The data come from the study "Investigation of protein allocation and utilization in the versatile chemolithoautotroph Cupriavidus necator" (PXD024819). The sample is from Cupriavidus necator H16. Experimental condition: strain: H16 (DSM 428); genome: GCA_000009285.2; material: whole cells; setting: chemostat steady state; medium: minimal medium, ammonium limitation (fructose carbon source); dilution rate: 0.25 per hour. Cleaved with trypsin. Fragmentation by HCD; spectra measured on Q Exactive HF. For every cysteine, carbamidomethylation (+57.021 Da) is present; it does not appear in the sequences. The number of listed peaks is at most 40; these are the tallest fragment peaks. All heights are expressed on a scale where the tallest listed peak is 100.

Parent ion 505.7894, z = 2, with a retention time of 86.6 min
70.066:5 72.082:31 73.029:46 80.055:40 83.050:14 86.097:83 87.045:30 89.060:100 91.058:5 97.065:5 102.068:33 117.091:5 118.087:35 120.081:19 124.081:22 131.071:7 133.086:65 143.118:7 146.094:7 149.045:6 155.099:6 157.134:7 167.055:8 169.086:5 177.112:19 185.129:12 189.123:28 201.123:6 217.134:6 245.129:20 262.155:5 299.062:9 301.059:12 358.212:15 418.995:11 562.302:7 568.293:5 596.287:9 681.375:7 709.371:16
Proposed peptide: FGFPFILAV, probability 75%
Precursor neutral mass: 1009.564 Da
Fragment matches:
ion	m/z
immonium P	70.066
immonium V	72.082
immonium L/I	86.097
y1	118.087
immonium F	120.081
y2	189.123
internal PFI	358.212
a5	568.293
b5	596.287
a6	681.375
b6	709.371